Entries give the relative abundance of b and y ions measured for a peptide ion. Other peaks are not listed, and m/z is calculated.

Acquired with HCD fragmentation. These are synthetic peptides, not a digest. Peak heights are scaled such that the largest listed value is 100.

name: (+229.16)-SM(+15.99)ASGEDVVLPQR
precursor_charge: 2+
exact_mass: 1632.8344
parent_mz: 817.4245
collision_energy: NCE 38
peak_list:
- [175.119, 45, "y1"]
- [317.202, 35, "b1"]
- [400.230, 78, "y3"]
- [464.238, 7, "b2"]
- [513.314, 19, "y4"]
- [535.275, 5, "b3"]
- [612.383, 12, "y5"]
- [622.307, 6, "b4"]
- [711.451, 100, "y6"]
- [826.478, 18, "y7"]
- [923.398, 27, "b7"]
- [955.521, 5, "y8"]
- [1012.542, 20, "y9"]
- [1022.466, 14, "b8"]
- [1099.574, 20, "y10"]
- [1121.535, 8, "b9"]
- [1170.611, 41, "y11"]
- [1234.619, 5, "b10"]

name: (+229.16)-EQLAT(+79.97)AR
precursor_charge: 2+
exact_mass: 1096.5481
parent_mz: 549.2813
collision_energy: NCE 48
peak_list:
- [175.119, 100, "y1"]
- [246.156, 23, "y2"]
- [359.213, 42, "b1"]
- [487.271, 79, "b2"]
- [600.355, 25, "b3"]
- [671.393, 12, "b4"]

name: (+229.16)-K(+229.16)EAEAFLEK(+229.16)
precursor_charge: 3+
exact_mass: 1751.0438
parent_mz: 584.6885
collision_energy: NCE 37
peak_list:
- [294.218, 9, "b1(2+)"]
- [309.705, 1, "y3(2+)"]
- [358.739, 42, "b2(2+)"]
- [376.276, 48, "y1"]
- [394.258, 24, "b3(2+)"]
- [458.779, 100, "b4(2+)"]
- [494.297, 85, "b5(2+)"]
- [505.318, 60, "y2"]
- [567.832, 70, "b6(2+)"]
- [587.428, 6, "b1"]
- [618.402, 47, "y3"]
- [624.374, 26, "b7(2+)"]
- [688.895, 21, "b8(2+)"]
- [716.471, 5, "b2"]
- [765.471, 26, "y4"]
- [787.508, 4, "b3"]
- [836.508, 21, "y5"]
- [916.550, 13, "b4"]
- [965.551, 7, "y6"]
- [987.588, 13, "b5"]
- [1036.588, 8, "y7"]
- [1134.656, 12, "b6"]
- [1165.630, 6, "y8"]
- [1247.740, 4, "b7"]
- [1376.783, 3, "b8"]

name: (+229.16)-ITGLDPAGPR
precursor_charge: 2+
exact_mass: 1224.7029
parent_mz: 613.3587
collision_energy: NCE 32
peak_list:
- [175.119, 1, "y1"]
- [343.254, 9, "b1"]
- [444.302, 3, "b2"]
- [497.283, 100, "y5"]
- [501.323, 2, "b3"]
- [614.407, 3, "b4"]
- [729.434, 74, "b5"]
- [782.416, 2, "y8"]
- [883.463, 7, "y9"]
- [897.524, 3, "b7"]
- [954.546, 3, "b8"]

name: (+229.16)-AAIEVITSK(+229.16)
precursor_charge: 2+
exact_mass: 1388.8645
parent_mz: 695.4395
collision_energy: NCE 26
peak_list:
- [301.207, 63, "b1"]
- [372.244, 80, "b2"]
- [376.276, 35, "y1"]
- [463.308, 43, "y2"]
- [485.328, 76, "b3"]
- [564.355, 90, "y3"]
- [614.371, 97, "b4"]
- [677.440, 91, "y4"]
- [713.440, 100, "b5"]
- [776.508, 68, "y5"]
- [826.524, 68, "b6"]
- [905.551, 83, "y6"]
- [927.571, 25, "b7"]
- [1014.603, 9, "b8"]
- [1018.635, 52, "y7"]
- [1089.672, 55, "y8"]

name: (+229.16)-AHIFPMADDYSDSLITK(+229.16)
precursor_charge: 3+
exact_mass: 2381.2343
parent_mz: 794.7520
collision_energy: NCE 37
peak_list:
- [219.637, 2, "b2(2+)"]
- [276.179, 7, "b3(2+)"]
- [301.207, 12, "b1"]
- [349.713, 19, "b4(2+)"]
- [376.276, 44, "y1"]
- [398.239, 15, "b5(2+)"]
- [438.266, 60, "b2"]
- [463.760, 9, "b6(2+)"]
- [477.323, 94, "y2"]
- [499.278, 5, "b7(2+)"]
- [551.350, 65, "b3"]
- [556.792, 8, "b8(2+)"]
- [590.407, 65, "y3"]
- [614.305, 39, "b9(2+)"]
- [695.837, 4, "b10(2+)"]
- [698.419, 100, "b4"]
- [703.492, 17, "y4"]
- [739.353, 2, "b11(2+)"]
- [790.524, 17, "y5"]
- [795.471, 50, "b5"]
- [796.866, 6, "b12(2+)"]
- [840.382, 2, "b13(2+)"]
- [905.551, 12, "y6"]
- [926.512, 8, "b6"]
- [992.583, 14, "y7"]
- [997.549, 4, "b7"]
- [1112.576, 6, "b8"]
- [1155.646, 3, "y8"]
- [1227.603, 11, "b9"]
- [1270.673, 2, "y9"]
- [1385.700, 1, "y10"]
- [1390.666, 2, "b10"]
- [1456.737, 1, "y11"]

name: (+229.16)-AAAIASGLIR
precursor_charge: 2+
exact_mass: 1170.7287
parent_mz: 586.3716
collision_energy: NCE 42
peak_list:
- [175.119, 100, "y1"]
- [288.203, 6, "y2"]
- [301.207, 44, "b1"]
- [372.244, 38, "b2"]
- [443.282, 74, "b3"]
- [458.309, 8, "y4"]
- [545.341, 6, "y5"]
- [556.366, 56, "b4"]
- [616.378, 14, "y6"]
- [627.403, 33, "b5"]
- [714.435, 18, "b6"]
- [729.462, 15, "y7"]
- [771.456, 71, "b7"]
- [800.499, 23, "y8"]
- [871.536, 32, "y9"]
- [884.540, 28, "b8"]